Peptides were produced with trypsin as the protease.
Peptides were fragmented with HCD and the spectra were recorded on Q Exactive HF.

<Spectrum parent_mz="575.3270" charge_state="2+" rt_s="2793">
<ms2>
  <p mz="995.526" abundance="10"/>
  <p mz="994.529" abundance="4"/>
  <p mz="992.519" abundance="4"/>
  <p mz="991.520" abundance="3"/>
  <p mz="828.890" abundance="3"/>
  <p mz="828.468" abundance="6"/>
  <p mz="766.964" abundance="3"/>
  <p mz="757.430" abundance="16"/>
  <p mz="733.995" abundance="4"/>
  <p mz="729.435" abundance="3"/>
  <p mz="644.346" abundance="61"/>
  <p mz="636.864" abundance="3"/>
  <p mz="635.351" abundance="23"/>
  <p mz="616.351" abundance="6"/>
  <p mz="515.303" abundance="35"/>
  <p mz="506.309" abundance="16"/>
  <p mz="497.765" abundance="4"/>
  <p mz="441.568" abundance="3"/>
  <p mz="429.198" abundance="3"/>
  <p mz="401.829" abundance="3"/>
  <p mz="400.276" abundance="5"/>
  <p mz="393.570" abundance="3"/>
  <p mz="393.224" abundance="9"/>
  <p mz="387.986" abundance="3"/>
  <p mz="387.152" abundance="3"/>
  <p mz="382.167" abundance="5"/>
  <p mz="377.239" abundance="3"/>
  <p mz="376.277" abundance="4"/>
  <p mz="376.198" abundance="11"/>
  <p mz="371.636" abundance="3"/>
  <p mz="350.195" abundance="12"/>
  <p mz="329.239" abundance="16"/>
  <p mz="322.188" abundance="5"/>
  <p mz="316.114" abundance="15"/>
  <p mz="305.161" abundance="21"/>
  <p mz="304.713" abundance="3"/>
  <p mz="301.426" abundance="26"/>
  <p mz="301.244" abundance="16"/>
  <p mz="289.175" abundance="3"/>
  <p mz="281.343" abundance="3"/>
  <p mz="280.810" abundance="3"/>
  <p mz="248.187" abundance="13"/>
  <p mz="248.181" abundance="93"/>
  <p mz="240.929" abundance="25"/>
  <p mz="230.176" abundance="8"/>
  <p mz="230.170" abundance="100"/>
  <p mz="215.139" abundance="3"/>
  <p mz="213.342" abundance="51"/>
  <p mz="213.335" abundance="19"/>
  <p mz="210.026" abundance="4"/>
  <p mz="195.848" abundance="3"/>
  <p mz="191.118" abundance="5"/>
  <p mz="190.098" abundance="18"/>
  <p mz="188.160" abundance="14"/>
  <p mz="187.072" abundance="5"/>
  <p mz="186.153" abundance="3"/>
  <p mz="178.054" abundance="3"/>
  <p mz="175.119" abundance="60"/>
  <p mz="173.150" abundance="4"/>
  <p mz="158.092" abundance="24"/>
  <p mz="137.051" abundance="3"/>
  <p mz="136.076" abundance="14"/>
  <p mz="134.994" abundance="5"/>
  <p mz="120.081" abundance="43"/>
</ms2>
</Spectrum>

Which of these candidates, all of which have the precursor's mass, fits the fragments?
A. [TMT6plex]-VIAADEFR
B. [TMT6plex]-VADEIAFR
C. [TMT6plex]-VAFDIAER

Candidate B, [TMT6plex]-VADEIAFR.

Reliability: almost certain
What each peak is: immonium F = 120.081 | y1-17 = 158.092 | y1 = 175.119 | internal AD = 187.072 | intact tag = 230.170 | a1 = 301.244 | y2-17 = 305.161 | internal ADE = 316.114 | y2 = 322.188 | b1 = 329.239 | y3-17 = 376.198 | y3 = 393.224 | b2 = 400.276 | internal ADEI = 429.198 | y4 = 506.309 | b3 = 515.303 | a4 = 616.351 | y5 = 635.351 | b4 = 644.346 | a5 = 729.435 | b5 = 757.430 | b6 = 828.468